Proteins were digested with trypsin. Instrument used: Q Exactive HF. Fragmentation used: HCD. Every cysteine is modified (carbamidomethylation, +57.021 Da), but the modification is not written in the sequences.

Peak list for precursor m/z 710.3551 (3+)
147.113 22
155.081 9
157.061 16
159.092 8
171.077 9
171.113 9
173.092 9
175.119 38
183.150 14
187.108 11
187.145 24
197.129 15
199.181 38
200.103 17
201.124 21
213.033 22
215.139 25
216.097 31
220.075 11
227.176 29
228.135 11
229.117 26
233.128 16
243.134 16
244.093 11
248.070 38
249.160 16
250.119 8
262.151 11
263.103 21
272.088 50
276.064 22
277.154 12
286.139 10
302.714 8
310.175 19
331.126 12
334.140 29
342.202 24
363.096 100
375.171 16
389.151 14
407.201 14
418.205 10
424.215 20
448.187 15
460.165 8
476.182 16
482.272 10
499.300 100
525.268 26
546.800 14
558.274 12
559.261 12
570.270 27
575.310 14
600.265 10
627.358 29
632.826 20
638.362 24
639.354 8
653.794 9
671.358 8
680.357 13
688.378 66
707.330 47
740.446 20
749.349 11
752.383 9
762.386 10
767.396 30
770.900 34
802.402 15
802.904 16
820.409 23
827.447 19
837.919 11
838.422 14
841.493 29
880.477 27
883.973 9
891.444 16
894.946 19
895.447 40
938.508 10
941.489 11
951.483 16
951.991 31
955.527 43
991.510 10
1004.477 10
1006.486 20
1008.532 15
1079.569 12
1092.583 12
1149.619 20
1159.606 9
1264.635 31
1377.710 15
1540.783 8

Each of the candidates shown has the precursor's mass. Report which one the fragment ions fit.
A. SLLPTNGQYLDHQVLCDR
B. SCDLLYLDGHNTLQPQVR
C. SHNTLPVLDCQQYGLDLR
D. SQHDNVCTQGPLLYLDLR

B fits best. Compare the matched b and y ions: 2 for A, 21 for B, 1 for C and 2 for D.

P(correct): 0.99
Peak labels:
y1: 175.119
a2: 220.075
b2: 248.070
LDG internal: 286.139
DLL internal: 342.202
b3: 363.096
CDL internal: 389.151
a4: 448.187
b4: 476.182
y4-NH3: 482.272
y4: 499.300
y9²⁺: 546.800
y10²⁺: 575.310
y5: 627.358
y11²⁺: 632.826
y12-H2O²⁺: 680.357
y6: 740.446
y13-NH3²⁺: 762.386
y13²⁺: 770.900
y14²⁺: 827.447
y7: 841.493
y15²⁺: 883.973
y8-NH3: 938.508
y16²⁺: 941.489
y8: 955.527
y9: 1092.583
y10: 1149.619
y11: 1264.635
y12: 1377.710
y13: 1540.783